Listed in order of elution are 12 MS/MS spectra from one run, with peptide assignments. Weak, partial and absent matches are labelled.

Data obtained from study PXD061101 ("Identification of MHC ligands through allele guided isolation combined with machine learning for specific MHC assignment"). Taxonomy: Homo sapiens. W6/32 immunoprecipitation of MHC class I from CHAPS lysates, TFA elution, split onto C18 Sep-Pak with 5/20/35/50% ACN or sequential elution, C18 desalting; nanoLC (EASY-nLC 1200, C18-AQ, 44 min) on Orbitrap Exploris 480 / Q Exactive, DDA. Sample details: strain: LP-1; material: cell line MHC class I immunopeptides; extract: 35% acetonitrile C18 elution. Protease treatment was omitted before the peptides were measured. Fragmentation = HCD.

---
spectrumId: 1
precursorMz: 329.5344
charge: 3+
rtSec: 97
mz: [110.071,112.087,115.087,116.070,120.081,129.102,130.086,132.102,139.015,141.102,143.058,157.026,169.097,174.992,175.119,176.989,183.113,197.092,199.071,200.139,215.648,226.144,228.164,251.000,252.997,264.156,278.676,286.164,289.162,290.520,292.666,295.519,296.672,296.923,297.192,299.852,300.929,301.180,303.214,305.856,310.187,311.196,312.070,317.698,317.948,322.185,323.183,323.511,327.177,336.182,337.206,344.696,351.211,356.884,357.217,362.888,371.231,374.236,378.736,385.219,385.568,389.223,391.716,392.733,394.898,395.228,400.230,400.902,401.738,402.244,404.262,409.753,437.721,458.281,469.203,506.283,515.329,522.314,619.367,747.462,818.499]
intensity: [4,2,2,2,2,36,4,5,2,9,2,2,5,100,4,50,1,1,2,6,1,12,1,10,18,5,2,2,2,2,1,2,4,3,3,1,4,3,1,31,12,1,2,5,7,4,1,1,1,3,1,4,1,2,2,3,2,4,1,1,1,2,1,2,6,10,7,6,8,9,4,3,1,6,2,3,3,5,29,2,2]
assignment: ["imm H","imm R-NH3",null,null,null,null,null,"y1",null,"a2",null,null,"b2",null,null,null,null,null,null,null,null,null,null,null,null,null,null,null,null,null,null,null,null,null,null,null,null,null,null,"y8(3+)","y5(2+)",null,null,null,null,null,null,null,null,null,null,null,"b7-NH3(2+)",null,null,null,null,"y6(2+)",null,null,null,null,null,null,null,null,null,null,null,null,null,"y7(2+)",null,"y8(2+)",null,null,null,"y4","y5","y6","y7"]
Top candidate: APAKPPRHL - 99%
Calculated mass: 985.5821 Da; Protein match: WD repeat-containing protein 44 (WDR44, Q5JSH3); Protein positions: 210-218

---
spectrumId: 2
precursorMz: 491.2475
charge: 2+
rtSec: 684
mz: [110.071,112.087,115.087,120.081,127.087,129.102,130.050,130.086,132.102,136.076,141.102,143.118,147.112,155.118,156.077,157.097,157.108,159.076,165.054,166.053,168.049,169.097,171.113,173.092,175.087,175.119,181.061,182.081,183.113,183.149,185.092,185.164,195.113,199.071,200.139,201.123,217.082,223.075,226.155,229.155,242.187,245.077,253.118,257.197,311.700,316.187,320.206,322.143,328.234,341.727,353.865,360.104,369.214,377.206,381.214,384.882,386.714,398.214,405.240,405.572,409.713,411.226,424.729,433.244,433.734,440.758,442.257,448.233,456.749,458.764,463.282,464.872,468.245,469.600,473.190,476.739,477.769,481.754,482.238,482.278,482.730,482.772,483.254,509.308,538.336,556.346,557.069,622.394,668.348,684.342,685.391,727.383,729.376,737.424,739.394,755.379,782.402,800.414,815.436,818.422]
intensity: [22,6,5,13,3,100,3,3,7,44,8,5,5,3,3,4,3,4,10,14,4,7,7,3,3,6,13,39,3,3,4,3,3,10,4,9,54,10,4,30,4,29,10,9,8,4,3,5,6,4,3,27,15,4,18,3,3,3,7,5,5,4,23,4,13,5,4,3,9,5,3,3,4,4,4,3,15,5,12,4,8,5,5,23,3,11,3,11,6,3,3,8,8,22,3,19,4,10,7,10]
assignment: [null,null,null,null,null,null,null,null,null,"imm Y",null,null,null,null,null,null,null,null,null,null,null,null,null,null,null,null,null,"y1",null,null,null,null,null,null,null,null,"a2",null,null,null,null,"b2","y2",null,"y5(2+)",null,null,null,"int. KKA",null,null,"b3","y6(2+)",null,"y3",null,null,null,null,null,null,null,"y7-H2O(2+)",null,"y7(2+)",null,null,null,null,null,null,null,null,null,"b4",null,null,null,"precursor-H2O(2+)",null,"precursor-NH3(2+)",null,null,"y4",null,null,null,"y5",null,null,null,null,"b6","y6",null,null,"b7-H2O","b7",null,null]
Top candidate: DEDLKKAY - 85%; DEDIKKAY - 15%
The sequence fits with Ile and with Leu.
Calculated mass: 980.4815 Da

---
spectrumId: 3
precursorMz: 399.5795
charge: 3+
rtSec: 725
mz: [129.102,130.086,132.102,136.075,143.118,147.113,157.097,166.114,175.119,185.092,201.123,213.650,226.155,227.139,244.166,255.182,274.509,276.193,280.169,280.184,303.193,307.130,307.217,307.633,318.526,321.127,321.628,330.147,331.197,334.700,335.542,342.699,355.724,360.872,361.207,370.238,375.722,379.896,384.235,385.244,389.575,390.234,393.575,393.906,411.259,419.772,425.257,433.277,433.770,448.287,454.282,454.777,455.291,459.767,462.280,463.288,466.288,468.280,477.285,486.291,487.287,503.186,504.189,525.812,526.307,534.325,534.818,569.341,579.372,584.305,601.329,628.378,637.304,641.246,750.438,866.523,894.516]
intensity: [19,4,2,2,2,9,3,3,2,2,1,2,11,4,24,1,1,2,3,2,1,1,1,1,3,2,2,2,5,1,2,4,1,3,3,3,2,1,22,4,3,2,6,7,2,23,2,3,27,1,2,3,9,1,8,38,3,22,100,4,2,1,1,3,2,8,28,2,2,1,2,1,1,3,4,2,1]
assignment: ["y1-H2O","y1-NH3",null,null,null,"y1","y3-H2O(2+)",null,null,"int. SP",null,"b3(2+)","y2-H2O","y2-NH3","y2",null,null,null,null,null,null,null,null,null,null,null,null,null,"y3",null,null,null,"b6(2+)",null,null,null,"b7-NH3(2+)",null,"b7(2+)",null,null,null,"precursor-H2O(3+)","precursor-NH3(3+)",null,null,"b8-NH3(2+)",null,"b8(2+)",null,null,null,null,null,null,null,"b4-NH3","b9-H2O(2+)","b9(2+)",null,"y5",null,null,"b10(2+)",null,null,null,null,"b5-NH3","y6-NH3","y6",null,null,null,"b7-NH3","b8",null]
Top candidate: RIRGINGVSPK - 99%
Calculated mass: 1195.7149 Da; Protein match: Large ribosomal subunit protein uL30 (RPL7, P18124); Protein positions: 94-104

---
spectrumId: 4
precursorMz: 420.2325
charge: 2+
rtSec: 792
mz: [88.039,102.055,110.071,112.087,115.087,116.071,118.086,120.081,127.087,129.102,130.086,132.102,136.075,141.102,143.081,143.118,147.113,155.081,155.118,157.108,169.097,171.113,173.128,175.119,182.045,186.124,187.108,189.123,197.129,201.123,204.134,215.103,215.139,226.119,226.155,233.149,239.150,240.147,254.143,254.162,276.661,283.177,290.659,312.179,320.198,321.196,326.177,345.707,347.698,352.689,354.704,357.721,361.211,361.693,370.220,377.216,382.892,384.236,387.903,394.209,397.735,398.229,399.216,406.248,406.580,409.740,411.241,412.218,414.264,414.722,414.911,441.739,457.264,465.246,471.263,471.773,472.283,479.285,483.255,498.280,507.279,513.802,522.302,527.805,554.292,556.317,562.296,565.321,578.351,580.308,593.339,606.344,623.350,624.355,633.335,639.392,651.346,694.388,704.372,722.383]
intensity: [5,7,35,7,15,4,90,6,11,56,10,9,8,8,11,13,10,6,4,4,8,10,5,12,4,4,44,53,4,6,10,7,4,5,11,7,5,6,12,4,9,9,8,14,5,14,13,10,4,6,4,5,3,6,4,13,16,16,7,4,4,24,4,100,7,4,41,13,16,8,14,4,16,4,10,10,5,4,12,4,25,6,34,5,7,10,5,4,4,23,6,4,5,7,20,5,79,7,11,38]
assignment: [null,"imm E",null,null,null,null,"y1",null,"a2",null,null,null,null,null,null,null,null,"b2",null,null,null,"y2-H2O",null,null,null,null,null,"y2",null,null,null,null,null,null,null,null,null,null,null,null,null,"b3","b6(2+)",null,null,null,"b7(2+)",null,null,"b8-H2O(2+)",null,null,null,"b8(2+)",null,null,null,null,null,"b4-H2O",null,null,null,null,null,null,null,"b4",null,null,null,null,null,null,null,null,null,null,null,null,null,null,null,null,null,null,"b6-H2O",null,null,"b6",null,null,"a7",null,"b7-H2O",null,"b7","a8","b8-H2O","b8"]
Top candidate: GPKEPAAAV - 90%
Calculated mass: 838.4549 Da; Protein match: Forkhead box protein K1 (FOXK1, P85037); Protein positions: 668-676

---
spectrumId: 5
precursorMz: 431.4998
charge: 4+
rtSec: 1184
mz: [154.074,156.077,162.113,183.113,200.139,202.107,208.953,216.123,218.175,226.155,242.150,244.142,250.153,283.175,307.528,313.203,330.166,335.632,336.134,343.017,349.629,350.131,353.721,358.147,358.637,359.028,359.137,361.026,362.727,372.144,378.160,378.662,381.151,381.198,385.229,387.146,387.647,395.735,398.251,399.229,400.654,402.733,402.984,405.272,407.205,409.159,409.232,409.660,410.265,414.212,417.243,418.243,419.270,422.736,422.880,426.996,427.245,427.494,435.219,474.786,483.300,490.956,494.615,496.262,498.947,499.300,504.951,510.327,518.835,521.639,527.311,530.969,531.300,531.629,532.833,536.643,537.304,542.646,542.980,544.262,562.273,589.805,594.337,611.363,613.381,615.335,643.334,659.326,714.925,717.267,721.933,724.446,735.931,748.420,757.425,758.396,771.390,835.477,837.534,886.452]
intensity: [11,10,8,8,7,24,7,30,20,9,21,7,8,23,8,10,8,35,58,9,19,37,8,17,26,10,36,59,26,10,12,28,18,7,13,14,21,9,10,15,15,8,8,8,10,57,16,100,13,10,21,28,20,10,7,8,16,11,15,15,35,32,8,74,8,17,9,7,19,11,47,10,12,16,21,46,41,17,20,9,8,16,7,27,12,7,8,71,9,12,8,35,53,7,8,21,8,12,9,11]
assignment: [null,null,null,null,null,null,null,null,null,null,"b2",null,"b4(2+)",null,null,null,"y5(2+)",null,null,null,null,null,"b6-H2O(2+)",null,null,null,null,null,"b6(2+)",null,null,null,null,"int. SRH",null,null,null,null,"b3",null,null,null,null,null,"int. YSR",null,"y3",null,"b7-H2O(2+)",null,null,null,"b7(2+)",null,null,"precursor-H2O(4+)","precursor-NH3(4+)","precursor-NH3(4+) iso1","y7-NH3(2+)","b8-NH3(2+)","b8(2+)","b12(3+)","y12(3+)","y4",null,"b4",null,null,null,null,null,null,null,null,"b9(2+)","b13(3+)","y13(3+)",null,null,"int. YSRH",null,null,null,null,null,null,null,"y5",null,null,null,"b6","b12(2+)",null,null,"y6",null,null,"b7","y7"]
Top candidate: IQRTPKIQVYSRHP - 99%
Calculated mass: 1721.9689 Da; Protein match: Beta-2-microglobulin (B2M, P61769); Protein positions: 21-34

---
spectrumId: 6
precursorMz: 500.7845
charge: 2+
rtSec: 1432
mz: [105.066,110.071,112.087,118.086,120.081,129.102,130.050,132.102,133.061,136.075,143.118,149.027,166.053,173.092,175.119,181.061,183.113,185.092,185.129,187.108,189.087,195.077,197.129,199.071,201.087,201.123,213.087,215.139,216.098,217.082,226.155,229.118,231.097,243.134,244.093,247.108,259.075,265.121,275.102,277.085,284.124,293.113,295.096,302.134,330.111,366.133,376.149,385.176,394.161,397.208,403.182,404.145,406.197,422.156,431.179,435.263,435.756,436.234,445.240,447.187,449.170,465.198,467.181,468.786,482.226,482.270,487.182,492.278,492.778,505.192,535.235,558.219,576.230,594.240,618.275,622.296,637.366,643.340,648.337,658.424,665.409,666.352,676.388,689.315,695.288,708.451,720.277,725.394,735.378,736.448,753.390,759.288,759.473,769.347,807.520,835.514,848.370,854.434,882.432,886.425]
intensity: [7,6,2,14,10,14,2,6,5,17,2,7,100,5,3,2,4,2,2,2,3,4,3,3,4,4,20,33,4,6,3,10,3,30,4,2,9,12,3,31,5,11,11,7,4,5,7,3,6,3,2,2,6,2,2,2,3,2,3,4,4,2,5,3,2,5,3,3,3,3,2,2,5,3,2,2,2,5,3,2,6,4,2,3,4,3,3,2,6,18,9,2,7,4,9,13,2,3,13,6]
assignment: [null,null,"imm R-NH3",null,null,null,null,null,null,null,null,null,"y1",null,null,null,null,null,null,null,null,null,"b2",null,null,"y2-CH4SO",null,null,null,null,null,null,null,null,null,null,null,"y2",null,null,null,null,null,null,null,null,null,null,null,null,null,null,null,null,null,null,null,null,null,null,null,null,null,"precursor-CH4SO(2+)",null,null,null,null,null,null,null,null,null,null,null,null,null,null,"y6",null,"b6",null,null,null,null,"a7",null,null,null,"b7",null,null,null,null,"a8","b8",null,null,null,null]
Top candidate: VPRQALAVM[Oxidation] - 98%
Calculated mass: 999.5535 Da; Protein match: Coronin-7 (CORO7, P57737); Protein positions: 315-323

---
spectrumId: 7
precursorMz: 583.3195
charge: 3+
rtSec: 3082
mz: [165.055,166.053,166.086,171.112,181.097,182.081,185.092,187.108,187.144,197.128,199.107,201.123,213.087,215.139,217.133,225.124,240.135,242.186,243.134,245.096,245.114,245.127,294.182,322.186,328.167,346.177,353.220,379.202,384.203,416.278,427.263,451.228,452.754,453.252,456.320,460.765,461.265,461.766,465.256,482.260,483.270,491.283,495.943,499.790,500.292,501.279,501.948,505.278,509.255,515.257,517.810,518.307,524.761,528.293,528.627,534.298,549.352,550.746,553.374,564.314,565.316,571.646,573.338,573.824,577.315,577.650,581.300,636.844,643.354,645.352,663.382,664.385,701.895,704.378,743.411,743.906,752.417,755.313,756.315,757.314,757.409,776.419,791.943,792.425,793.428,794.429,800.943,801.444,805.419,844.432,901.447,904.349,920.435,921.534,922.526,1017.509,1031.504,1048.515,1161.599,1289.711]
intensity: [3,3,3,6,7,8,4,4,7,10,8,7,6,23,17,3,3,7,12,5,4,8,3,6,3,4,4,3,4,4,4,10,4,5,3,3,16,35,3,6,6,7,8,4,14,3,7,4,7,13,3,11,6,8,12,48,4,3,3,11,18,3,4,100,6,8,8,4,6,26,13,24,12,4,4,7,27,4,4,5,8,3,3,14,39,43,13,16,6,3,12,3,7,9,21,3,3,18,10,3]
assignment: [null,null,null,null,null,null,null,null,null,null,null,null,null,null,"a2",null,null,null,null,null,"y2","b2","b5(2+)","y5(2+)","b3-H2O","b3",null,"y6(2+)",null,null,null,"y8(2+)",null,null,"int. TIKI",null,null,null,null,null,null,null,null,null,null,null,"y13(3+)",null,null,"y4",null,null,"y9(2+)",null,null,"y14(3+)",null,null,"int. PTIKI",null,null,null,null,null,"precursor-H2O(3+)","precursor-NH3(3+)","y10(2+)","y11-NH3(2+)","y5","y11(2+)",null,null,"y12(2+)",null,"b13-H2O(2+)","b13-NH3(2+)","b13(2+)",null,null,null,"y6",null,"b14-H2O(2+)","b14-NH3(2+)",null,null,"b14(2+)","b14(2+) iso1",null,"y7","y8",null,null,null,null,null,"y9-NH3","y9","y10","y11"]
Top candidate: FPTIKIFGSNKNRPE - 99%
Calculated mass: 1746.9417 Da; Protein match: Protein disulfide-isomerase A6 (PDIA6, Q15084); Protein positions: 98-112

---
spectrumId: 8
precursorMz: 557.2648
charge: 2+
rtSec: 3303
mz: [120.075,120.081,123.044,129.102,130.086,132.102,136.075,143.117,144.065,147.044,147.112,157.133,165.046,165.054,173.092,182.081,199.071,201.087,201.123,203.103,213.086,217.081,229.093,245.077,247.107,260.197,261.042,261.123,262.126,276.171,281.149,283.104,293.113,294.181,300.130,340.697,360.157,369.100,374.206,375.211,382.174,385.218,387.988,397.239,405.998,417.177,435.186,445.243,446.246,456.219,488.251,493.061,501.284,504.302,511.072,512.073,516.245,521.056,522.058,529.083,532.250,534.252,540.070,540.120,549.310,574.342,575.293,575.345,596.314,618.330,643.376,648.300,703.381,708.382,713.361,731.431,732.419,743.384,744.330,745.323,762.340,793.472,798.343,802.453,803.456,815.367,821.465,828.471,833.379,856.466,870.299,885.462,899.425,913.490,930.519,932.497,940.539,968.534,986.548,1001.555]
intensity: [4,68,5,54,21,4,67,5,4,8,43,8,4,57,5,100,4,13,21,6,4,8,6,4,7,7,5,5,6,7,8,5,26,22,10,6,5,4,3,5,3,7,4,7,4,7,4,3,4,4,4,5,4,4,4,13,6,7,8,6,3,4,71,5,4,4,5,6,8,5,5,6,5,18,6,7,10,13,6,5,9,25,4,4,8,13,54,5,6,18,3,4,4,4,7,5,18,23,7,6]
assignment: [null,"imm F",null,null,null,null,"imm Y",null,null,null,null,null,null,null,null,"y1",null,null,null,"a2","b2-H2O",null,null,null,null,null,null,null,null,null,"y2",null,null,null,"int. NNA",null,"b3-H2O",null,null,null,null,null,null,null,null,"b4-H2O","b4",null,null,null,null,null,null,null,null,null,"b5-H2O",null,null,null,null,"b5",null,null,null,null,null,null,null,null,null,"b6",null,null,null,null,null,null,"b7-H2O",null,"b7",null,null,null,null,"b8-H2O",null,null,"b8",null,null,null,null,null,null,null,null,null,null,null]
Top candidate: ETFGVNNAVY - 99%
Calculated mass: 1112.5138 Da; Protein match: Eukaryotic translation initiation factor 3 subunit J (EIF3J, O75822); Protein positions: 134-143

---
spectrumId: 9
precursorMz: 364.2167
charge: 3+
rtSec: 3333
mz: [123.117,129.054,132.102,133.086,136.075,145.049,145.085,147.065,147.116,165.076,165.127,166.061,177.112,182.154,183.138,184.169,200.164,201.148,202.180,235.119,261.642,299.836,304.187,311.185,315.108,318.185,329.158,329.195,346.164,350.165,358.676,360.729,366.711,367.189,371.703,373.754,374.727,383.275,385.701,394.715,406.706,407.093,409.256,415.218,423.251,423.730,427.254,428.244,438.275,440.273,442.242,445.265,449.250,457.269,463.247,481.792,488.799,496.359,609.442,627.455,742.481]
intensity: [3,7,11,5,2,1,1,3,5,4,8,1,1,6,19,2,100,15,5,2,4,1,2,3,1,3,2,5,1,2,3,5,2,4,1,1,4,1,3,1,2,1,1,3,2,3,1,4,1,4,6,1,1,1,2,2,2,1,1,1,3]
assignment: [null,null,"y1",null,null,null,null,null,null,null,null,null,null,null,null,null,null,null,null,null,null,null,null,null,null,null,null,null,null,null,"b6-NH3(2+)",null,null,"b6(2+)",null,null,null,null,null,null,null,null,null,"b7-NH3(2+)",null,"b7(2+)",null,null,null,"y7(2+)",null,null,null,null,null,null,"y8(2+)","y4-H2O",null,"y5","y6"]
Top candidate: NPHDIRLIL - 70%; NPHDIRLLL - 20%
The sequence fits with Ile and with Leu.

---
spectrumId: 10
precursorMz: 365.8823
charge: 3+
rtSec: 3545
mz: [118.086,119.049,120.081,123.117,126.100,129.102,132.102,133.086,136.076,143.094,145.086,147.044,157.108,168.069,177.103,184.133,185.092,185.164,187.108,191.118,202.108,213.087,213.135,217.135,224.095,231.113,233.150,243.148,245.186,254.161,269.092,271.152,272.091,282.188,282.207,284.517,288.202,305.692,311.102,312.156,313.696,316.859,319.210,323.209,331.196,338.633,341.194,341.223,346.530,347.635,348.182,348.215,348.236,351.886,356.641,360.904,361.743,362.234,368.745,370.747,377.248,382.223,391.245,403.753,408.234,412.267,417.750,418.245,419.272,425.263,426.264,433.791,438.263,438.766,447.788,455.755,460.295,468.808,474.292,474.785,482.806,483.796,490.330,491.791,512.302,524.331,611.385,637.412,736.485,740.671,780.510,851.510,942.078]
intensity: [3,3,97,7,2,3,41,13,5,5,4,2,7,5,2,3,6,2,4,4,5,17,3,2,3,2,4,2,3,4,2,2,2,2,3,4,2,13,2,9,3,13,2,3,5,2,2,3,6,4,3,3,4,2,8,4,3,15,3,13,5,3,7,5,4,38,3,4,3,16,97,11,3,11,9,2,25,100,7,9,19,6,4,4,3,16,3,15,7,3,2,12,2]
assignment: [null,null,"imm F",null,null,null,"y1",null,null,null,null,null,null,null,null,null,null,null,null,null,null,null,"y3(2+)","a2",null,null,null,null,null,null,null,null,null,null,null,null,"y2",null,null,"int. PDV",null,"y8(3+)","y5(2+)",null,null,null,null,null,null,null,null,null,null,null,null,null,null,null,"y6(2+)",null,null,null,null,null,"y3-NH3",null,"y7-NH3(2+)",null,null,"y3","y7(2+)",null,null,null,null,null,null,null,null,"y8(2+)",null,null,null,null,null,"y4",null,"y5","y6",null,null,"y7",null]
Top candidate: FPDVLVHRL - 99%
Calculated mass: 1094.6237 Da; Protein match: E3 ubiquitin-protein ligase HERC2 (HERC2, O95714); Protein positions: 2825-2833

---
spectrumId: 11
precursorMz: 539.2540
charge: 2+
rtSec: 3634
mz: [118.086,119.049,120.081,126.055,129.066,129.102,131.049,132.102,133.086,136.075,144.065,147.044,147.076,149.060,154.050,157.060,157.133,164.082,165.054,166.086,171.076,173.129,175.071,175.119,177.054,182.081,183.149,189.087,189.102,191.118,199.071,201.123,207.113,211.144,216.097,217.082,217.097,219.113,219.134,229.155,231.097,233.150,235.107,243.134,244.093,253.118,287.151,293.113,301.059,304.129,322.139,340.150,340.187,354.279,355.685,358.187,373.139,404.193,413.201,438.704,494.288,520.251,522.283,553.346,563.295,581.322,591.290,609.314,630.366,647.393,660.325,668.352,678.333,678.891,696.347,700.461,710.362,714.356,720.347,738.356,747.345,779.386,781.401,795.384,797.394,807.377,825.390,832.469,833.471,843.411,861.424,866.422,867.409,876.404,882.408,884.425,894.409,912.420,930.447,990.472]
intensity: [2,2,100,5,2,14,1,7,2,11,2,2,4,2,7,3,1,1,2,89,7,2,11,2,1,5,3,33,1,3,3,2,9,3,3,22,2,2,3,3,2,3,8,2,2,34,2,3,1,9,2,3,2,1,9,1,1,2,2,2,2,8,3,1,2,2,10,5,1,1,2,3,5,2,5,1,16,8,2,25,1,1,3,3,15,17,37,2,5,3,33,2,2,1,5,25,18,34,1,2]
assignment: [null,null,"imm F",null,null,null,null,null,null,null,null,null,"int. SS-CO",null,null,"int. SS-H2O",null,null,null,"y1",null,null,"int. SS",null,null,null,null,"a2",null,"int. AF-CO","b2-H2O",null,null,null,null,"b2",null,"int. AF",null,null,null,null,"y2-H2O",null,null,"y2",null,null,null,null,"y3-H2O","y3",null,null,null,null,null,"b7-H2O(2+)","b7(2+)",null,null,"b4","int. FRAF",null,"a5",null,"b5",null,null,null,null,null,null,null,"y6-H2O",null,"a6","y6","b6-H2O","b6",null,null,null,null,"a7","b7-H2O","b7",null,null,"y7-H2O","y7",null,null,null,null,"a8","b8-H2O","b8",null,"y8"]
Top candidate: SEFRAFSSF - 99%
Calculated mass: 1076.4927 Da; Protein match: Lymphocyte function-associated antigen 3 (CD58, P19256); Protein positions: 69-77

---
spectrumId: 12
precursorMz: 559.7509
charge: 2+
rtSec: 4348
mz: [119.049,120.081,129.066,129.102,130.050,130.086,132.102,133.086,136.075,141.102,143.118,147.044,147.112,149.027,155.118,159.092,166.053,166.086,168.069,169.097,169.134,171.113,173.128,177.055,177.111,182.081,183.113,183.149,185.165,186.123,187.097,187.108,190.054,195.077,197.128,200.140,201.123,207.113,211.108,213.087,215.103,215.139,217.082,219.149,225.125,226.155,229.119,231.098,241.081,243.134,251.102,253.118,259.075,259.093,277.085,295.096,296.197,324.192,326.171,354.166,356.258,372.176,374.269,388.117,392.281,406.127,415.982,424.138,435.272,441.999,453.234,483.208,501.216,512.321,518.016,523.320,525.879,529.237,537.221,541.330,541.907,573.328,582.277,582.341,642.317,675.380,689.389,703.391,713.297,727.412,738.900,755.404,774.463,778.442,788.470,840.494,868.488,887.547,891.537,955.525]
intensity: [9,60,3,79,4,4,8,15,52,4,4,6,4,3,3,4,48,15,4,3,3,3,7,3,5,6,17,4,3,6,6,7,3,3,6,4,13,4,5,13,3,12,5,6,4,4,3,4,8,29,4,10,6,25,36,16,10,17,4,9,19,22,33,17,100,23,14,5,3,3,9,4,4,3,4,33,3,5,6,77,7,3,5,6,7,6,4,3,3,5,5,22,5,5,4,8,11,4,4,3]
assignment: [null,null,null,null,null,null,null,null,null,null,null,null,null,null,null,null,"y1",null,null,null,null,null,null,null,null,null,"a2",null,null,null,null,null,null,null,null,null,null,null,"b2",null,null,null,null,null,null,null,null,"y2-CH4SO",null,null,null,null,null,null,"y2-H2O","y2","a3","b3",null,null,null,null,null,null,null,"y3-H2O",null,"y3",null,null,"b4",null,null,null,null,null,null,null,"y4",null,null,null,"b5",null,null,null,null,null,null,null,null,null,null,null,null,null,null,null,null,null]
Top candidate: [Gln->pyro-Glu]-QVIEEIEEM[Oxidation] - 99%
Calculated mass: 1117.4849 Da